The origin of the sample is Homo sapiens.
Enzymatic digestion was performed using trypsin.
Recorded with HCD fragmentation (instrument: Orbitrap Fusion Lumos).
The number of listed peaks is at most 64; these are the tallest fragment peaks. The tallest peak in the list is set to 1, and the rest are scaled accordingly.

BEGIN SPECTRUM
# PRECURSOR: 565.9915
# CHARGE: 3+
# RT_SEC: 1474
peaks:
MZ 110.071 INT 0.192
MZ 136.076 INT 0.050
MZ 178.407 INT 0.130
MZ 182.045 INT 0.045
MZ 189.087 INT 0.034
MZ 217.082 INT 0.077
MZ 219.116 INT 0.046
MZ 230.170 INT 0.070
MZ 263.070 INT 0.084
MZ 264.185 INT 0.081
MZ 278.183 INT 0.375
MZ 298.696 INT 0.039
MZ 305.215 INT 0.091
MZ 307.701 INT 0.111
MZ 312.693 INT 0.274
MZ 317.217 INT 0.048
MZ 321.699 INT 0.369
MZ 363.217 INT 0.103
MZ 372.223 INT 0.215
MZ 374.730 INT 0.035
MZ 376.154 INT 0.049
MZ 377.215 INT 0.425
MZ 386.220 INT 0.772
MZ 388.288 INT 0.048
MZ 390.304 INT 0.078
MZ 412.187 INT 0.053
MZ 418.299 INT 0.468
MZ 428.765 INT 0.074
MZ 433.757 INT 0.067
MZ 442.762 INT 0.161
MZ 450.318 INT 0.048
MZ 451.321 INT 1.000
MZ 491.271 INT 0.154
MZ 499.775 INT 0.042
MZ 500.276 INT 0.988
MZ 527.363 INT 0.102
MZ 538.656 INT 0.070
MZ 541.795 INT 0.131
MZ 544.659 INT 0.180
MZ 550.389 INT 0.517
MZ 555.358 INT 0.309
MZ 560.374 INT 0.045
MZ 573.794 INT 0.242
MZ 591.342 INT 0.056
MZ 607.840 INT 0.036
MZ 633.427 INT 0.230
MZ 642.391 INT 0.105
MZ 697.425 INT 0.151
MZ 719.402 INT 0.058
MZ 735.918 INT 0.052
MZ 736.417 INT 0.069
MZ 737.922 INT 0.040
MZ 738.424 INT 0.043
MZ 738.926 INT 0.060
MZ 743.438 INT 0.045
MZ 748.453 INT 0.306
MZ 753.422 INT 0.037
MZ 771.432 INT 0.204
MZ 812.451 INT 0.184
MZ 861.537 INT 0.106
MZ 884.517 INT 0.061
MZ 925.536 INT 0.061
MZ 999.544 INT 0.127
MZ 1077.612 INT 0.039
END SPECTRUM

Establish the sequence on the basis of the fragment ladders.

The precursor's neutral mass is 1694.953 Da, given m/z 565.9915 and charge 3+.

Here is the y series, read from the C-terminus and starting from water plus a proton (19.018):
y1 451.321: +432.303 = K(+304.21)
y2 550.389: +99.068 = V
y3 697.425: +147.036 = M(+15.99)
y4 812.451: +115.026 = D
y5 925.536: +113.085 = L/I
Intact peptide (MH+) less the final y ion: 770.42 = an unassigned stretch

b series (read from the N-terminus; start 1.007, a proton):
b1 418.299: +417.292 = L/I with the terminal +304.21
b2 555.358: +137.059 = H
b3 642.391: +87.033 = S
b4 771.432: +129.041 = E
b5 884.517: +113.085 = L/I
b6 999.544: +115.027 = D
How far from the last b ion to MH+ minus water? 678.41 = an unassigned stretch

The peptide in the match is [TMTpro]-LHSELDM[Oxidation]VK[TMTpro], at 1694.952 Da by calculation. These steps cannot tell L from I.

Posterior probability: 0.99
Labelled peaks:
451.321,y1
500.276,b6++
386.220,b4++
550.389,y2
418.299,b1
377.215,b4-H2O++
278.183,b2++
321.699,b3++
555.358,b2
748.453,y4-CH4SO
312.693,b3-H2O++
573.794,b7++
633.427,y3-CH4SO
771.432,b4
110.071,immonium H
812.451,y4
544.659,precursor-CH4SO+++
442.762,b5++
491.271,b6-H2O++
697.425,y3
999.544,b6
861.537,y5-CH4SO
642.391,b3
527.363,a2
305.215,whole tag
263.070,int(DM[Oxidation])
390.304,a1
217.082,int(SE)
433.757,b5-H2O++
925.536,y5
884.517,b5
376.154,int(LDM[Oxidation])
743.438,a4
1077.612,y7-CH4SO
753.422,b4-H2O
189.087,int(SE-CO)